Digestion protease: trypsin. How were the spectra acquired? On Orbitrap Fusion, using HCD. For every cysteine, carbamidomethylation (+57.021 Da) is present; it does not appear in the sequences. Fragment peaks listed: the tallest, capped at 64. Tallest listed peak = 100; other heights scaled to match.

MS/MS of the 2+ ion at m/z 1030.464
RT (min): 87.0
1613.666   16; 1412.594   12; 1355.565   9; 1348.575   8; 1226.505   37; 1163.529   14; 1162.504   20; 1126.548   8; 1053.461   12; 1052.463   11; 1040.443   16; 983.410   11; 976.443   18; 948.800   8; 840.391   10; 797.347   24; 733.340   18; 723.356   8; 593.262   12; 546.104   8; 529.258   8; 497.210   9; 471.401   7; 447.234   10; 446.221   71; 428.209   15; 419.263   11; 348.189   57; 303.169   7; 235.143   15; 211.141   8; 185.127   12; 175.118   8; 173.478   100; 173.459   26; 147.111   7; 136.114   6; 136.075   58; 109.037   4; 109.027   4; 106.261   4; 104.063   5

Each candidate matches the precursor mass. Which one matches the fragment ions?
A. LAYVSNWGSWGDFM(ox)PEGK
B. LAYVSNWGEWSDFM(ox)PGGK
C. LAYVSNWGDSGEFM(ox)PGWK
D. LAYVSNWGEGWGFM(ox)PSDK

D; LAYVSNWGEGWGFM(ox)PSDK. Matched b and y ions per candidate: 6 for A, 7 for B, 6 for C and 11 for D.

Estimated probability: 0.99
Labelled peaks: 446.221: y4, 136.075: Imm-Y, 348.189: b3, 1226.505: y11, 797.347: y7, 1162.504: y11-CH4SO, 976.443: y9-CH4SO, 1613.666: y14, 1040.443: y9, 428.209: y4-H2O, 593.262: y5, 1412.594: y12, 185.127: b2, 983.410: y8, 529.258: y5-CH4SO, 147.111: y1